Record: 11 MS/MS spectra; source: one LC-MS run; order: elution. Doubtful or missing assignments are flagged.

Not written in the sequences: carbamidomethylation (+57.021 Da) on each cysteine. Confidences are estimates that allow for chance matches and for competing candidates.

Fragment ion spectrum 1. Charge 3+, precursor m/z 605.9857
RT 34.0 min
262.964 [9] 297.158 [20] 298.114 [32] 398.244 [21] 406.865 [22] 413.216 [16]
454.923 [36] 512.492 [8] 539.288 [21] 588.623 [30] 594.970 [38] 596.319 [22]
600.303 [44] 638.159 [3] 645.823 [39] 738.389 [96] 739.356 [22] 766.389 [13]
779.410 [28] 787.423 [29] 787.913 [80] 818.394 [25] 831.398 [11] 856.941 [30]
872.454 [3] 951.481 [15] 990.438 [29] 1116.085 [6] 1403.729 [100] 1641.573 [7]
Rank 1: no peptide assigned
Measured neutral mass: 1814.935 Da

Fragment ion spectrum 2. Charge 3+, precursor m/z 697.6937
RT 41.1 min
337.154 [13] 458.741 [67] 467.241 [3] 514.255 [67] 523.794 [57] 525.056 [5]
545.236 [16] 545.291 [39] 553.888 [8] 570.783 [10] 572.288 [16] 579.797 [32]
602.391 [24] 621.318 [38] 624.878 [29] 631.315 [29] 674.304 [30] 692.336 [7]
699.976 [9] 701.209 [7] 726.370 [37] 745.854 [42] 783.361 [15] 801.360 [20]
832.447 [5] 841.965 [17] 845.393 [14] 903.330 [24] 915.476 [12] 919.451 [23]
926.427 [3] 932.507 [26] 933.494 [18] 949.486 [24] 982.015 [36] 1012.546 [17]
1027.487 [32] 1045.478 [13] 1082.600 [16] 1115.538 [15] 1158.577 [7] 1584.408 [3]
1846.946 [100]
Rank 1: MIQDGKGDVTITN[Deamidated]DGATILK
Confidence: likely
Alternatives: none
Measured neutral mass: 2090.059 Da
Assigned peaks: [(458.74, "y9-NH3 2+"), (467.24, "y9 2+"), (514.26, "b10-H2O 2+"), (523.79, "y10 2+"), (545.24, "b5"), (570.78, "b11-H2O 2+"), (579.80, "b11 2+"), (602.39, "y6"), (621.32, "b12-H2O 2+"), (832.45, "y8"), (845.39, "b8"), (915.48, "y9-H2O"), (926.43, "b9-H2O"), (933.49, "y9"), (1027.49, "b10-H2O"), (1045.48, "b10"), (1158.58, "b11"), (1846.95, "y18")]

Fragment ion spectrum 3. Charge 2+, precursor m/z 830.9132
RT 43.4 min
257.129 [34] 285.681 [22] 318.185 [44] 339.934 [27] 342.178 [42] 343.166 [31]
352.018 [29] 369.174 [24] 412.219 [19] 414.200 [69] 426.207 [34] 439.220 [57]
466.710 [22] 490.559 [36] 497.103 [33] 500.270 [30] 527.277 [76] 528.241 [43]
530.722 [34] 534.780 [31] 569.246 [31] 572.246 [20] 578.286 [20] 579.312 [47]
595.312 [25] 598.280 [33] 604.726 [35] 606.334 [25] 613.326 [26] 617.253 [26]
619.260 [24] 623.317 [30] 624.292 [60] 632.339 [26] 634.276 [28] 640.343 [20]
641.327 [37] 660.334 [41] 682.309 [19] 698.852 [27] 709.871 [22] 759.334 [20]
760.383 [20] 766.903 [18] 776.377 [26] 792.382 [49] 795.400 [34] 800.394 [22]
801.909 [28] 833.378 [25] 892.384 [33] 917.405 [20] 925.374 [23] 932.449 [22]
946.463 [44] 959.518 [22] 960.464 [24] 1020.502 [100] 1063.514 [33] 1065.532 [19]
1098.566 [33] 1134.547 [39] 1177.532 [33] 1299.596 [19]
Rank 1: N[Deamidated]QVALNPQN[Deamidated]TVFDAK
Confidence: possible
Alternatives: NQ[Deamidated]VALNPQN[Deamidated]TVFDAK (unlikely); N[Deamidated]QVALNPQ[Deamidated]NTVFDAK (unlikely)
Measured neutral mass: 1659.812 Da
Assigned peaks (first sequence): [(343.17, "b3"), (414.20, "b4"), (527.28, "b5"), (579.31, "y5"), (623.32, "b6-H2O"), (624.29, "b6-NH3"), (641.33, "b6"), (795.40, "y7"), (1020.50, "y9"), (1134.55, "y10")]

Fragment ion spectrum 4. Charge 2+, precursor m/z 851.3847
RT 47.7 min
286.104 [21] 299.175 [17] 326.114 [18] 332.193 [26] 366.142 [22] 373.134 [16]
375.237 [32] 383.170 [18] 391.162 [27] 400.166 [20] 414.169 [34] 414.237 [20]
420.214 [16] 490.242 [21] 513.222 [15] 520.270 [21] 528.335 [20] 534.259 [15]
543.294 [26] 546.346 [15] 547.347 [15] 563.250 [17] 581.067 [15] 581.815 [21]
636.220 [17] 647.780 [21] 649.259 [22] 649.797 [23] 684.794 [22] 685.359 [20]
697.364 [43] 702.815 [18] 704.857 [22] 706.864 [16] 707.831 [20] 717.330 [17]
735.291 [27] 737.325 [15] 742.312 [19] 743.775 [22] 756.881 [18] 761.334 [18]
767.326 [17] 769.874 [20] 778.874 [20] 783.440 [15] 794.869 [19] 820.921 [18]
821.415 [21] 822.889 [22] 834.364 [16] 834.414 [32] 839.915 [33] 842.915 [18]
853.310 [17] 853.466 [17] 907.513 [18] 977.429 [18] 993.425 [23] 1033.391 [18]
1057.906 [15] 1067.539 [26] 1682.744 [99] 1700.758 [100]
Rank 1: FNWYVDGVEVHNAK + an aluminium ion in place of three protons (+23.958 Da) (site open)
Confidence: possible
Alternatives: none
Measured neutral mass: 1700.755 Da
Assigned peaks: [(332.19, "y3"), (697.36, "y6"), (853.47, "y8")]

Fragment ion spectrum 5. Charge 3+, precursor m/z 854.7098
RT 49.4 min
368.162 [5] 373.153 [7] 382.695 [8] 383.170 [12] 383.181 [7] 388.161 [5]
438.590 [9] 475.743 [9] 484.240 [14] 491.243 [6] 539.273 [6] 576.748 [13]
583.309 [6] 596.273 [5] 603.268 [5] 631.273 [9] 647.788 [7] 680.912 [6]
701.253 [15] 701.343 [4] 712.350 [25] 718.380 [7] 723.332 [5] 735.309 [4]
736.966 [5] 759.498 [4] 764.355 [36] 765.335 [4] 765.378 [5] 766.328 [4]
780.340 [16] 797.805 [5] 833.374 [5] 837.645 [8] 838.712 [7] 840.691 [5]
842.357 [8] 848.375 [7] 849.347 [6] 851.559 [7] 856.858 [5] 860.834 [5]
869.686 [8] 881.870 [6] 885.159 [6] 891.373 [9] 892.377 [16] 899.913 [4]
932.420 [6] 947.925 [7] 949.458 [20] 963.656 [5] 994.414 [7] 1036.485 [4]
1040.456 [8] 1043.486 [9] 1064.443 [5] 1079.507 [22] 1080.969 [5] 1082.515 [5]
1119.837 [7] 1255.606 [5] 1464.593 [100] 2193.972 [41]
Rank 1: unassigned
Measured neutral mass: 2561.108 Da

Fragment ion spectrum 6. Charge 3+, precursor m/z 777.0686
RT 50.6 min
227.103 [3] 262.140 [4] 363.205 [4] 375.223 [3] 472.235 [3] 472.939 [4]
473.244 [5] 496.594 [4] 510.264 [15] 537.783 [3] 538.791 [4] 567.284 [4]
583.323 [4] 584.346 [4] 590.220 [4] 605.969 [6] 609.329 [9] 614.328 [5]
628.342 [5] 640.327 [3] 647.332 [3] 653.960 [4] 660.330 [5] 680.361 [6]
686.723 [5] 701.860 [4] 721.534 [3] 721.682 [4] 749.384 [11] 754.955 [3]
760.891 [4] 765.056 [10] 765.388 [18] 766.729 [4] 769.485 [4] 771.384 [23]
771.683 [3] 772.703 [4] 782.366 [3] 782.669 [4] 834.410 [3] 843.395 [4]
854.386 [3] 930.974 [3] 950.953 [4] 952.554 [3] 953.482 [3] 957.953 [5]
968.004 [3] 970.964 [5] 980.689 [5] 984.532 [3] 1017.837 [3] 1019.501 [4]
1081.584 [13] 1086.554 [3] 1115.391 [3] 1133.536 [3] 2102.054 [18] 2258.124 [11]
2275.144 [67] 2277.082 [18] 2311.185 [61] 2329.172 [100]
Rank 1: unknown
Measured neutral mass: 2328.184 Da

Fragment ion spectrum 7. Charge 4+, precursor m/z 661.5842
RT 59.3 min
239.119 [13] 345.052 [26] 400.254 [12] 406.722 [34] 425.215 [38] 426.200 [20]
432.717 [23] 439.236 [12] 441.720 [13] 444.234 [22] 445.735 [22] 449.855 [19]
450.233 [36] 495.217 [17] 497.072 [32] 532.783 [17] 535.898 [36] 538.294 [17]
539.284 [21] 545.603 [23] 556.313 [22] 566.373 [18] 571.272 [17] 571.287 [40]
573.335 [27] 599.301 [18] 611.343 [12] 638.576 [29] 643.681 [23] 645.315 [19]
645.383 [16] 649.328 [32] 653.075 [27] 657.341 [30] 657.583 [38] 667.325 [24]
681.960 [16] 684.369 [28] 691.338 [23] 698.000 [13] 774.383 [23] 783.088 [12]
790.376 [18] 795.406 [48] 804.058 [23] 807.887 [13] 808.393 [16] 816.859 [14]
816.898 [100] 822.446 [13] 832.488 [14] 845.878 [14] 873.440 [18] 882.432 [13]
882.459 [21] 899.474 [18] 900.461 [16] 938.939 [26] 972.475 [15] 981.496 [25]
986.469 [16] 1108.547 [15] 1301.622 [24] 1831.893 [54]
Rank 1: QISNLQQSISDAEQRGENALKDAK
Confidence: unlikely
Alternatives: none
Measured neutral mass: 2642.308 Da
Assigned peaks: [(425.22, "b4-H2O"), (426.20, "b4-NH3"), (538.29, "b5-H2O"), (539.28, "b5-NH3"), (556.31, "b5"), (645.38, "y6"), (657.34, "precursor-NH3 4+"), (684.37, "b6"), (795.41, "b7-NH3"), (807.89, "y15-NH3 2+"), (808.39, "y15-NH3 2+ M+1"), (882.43, "b8-NH3"), (899.47, "b8"), (1831.89, "y17")]

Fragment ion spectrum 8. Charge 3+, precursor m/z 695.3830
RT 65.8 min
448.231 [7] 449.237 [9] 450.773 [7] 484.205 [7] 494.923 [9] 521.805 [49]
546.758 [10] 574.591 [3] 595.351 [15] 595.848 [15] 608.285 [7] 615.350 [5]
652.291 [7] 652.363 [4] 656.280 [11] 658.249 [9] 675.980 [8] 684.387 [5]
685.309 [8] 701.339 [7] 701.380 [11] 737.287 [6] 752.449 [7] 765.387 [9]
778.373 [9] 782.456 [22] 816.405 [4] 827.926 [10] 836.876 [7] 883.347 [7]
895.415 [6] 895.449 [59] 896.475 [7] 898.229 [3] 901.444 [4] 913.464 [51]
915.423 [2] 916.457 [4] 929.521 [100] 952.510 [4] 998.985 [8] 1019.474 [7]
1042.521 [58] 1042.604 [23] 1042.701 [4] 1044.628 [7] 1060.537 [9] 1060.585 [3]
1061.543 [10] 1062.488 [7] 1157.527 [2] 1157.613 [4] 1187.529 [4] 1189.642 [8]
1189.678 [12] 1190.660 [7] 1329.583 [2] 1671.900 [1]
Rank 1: RTVAAPSVFIFPPSD[Dehydrated]EQLK
Confidence: unlikely
Alternatives: RTVAAPSVFIFPPSDE[Dehydrated]QLK (unlikely); RTVAAPSVFIFPPS[Dehydrated]DEQLK (unlikely)
Measured neutral mass: 2083.127 Da
Assigned peaks (first sequence): [(448.23, "y8 2+"), (521.81, "b10 2+"), (595.35, "b11 2+"), (595.85, "b11 2+ M+1"), (652.29, "int(PSD[Dehydrated]EQL)"), (701.34, "y6"), (701.38, "y12 2+"), (782.46, "b8"), (895.45, "y8"), (929.52, "b9"), (1042.52, "y9"), (1042.60, "b10"), (1189.68, "b11")]

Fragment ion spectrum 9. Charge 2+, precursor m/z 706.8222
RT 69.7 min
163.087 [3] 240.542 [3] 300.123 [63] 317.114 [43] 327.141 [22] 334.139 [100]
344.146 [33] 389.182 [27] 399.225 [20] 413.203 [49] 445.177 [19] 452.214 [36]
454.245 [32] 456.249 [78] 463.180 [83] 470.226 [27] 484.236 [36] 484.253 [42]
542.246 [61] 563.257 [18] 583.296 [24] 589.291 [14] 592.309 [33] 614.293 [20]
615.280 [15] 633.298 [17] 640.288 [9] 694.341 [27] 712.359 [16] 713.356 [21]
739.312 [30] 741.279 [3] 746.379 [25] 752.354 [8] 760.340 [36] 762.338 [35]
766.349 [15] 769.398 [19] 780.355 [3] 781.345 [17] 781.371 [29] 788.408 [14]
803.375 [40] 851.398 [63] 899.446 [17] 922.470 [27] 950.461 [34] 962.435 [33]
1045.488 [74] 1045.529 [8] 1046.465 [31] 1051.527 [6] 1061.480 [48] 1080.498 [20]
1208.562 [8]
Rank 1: GFYPSDIAVEWE
Confidence: confident
Alternatives: none
Elemental formula: C67H89N13O21; Mass error: +0.2 ppm; Measured neutral mass: 1411.630 Da; Cleavage: one end was not made by the enzyme
Assigned peaks: [(300.12, "int(PSD)"), (334.14, "y2"), (399.23, "int(DIAV)"), (413.20, "int(PSDI)"), (445.18, "y3-H2O"), (463.18, "y3"), (615.28, "y5-H2O"), (633.30, "y5"), (746.38, "y6"), (762.34, "b7-H2O"), (780.36, "b7"), (851.40, "b8"), (922.47, "a9"), (950.46, "b9"), (1045.49, "y9"), (1061.48, "b10-H2O"), (1208.56, "y10")]

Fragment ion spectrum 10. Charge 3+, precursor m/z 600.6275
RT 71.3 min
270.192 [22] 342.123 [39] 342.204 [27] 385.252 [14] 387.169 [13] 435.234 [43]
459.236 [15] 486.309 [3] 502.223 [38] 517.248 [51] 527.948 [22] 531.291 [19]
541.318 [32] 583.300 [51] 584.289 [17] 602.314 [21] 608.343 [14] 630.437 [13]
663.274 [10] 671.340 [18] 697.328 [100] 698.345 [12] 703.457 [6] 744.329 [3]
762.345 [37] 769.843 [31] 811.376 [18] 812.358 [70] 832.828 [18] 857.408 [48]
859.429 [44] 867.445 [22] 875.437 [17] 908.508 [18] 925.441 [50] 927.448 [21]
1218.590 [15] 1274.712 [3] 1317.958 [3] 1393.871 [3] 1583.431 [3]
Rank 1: SGTASVVCLLN[Deamidated]N[Deamidated]FYPR
Confidence: probable
Alternatives: none
Elemental formula: C79H122N20O26S; Mass error: +2.6 ppm; Measured neutral mass: 1798.861 Da
Assigned peaks: [(342.20, "int(LLN[Deamidated])"), (435.23, "y3"), (602.31, "b7"), (697.33, "y5"), (744.33, "b8-H2O"), (762.35, "b8"), (812.36, "y6"), (875.44, "b9"), (925.44, "y7")]

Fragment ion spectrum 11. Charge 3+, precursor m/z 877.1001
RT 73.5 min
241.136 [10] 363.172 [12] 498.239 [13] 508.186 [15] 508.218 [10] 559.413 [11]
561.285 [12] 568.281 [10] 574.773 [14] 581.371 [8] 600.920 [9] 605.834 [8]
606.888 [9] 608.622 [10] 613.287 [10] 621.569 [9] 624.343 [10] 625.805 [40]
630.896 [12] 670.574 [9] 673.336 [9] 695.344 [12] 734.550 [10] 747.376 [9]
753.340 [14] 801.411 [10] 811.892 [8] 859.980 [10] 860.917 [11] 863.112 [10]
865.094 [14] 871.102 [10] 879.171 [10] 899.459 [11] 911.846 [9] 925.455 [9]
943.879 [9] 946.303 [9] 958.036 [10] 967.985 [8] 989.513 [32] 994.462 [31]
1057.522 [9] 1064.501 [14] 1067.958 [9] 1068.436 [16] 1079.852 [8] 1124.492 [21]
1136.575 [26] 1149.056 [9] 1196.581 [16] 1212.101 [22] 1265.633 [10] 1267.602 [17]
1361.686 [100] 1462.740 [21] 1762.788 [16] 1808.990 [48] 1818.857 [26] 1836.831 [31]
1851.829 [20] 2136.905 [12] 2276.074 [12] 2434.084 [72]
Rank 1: GHN[Deamidated]GWVTQIATTPQFPDMILSASR isolated at M+1
Confidence: likely
Alternatives: none
Measured neutral mass: 2628.278 Da (M+1 peak)
Assigned peaks: [(574.77, "b11-H2O 2+"), (625.81, "b12-NH3 2+"), (753.34, "b7"), (811.89, "b15-NH3 2+"), (871.10, "precursor-NH3 3+"), (989.51, "y9"), (994.46, "b9"), (1136.58, "y10"), (1267.60, "b12"), (1361.69, "y12"), (1462.74, "y13")]

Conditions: Digestion enzyme: trypsin. For these measurements the instrument was Q Exactive.